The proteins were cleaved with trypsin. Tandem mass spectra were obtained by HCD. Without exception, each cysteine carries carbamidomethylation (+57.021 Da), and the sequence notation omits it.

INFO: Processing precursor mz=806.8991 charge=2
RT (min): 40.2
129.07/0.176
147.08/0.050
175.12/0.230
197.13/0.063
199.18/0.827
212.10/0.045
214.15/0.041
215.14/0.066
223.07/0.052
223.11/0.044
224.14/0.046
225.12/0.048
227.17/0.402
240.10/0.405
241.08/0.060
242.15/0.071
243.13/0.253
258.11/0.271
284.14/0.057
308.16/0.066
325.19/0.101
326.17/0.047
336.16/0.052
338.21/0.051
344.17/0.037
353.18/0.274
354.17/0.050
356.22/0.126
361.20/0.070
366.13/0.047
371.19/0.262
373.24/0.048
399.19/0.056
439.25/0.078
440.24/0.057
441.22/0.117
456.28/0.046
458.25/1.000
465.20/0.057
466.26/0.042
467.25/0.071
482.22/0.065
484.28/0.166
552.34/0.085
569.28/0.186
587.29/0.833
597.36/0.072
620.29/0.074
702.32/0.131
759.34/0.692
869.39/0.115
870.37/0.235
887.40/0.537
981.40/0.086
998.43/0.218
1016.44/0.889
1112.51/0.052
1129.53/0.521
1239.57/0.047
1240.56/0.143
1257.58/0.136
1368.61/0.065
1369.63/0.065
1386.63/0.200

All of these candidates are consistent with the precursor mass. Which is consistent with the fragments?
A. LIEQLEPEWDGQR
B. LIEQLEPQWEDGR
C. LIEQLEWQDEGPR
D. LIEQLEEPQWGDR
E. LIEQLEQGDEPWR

Answer: E
In terms of matched b and y ions, the counts are 10 for A, 10 for B, 10 for C, 10 for D and 15 for E.

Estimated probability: 99%
Assigned peaks:
175.12	y1
199.18	a2
214.15	internal QL-CO
215.14	internal IE-CO
225.12	internal IE-H2O
227.17	b2
240.10	internal EQ-H2O
242.15	internal QL
243.13	internal IE
258.11	internal EQ
284.14	internal PW
338.21	b3-H2O
344.17	y2-NH3
353.18	internal IEQ-H2O
356.22	b3
361.20	y2
371.19	internal IEQ
440.24	y3-H2O
441.22	y3-NH3
456.28	a4
458.25	y3
466.26	b4-H2O
467.25	b4-NH3
484.28	b4
569.28	y4-H2O
587.29	y4
597.36	b5
620.29	y10-H2O++
702.32	y5
759.34	y6
869.39	y7-H2O
870.37	y7-NH3
887.40	y7
998.43	y8-H2O
1016.44	y8
1112.51	y9-NH3
1129.53	y9
1239.57	y10-H2O
1240.56	y10-NH3
1257.58	y10
1368.61	y11-H2O
1386.63	y11